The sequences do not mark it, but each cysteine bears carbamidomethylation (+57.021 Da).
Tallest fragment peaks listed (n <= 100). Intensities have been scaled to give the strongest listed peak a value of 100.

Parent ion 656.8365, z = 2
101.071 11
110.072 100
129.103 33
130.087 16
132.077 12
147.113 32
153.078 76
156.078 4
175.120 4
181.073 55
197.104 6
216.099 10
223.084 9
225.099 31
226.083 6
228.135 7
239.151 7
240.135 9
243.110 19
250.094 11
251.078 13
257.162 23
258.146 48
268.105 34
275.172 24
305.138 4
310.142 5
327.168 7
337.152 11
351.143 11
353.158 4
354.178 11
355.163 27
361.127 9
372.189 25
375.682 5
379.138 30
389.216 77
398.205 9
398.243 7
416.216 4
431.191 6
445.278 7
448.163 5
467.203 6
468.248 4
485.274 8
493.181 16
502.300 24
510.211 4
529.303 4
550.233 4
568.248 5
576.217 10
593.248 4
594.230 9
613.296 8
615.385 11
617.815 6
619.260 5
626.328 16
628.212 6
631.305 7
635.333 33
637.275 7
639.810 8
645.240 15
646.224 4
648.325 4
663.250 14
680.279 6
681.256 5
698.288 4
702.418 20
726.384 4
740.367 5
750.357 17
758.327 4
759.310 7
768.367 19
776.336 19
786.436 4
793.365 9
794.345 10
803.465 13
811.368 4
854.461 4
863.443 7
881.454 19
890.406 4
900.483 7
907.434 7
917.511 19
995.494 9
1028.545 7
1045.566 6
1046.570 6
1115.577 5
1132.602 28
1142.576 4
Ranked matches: {"[Carbamyl]-HSQNTSLINQK": "almost certain"}
Modifications: carbamylation on the N-terminus
Mass error: +4.1 ppm
Backbone bonds with an ion: 10 of 10
Measured neutral mass: 1311.658 Da
Order not shown by the fragments: none
Peak annotations: 101.07 immonium Q | 110.07 immonium H | 129.10 y1-H2O | 130.09 y1-NH3 | 147.11 y1 | 153.08 a1 | 181.07 b1 | 216.10 int SQ | 228.14 int IN | 243.11 int QN | 250.09 b2-H2O | 257.16 y2-H2O | 258.15 y2-NH3 | 268.11 b2 | 275.17 y2 | 372.19 y3-NH3 | 379.14 b3-NH3 | 389.22 y3 | 416.22 int NTSL | 431.19 int SQNT | 485.27 y4-NH3 | 493.18 b4-NH3 | 502.30 y4 | 510.21 b4 | 593.25 b5-H2O | 594.23 b5-NH3 | 615.39 y5 | 648.33 parent-NH3 2+ | 680.28 b6-H2O | 681.26 b6-NH3 | 698.29 b6 | 702.42 y6 | 786.44 y7-NH3 | 793.37 b7-H2O | 794.35 b7-NH3 | 803.47 y7 | 811.37 b7 | 900.48 y8-NH3 | 907.43 b8-NH3 | 917.51 y8 | 1028.55 y9-NH3 | 1045.57 y9 | 1046.57 y9 isotope | 1115.58 y10-NH3 | 1132.60 y10

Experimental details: Taxonomy: Homo sapiens. Tandem mass spectra were obtained by HCD.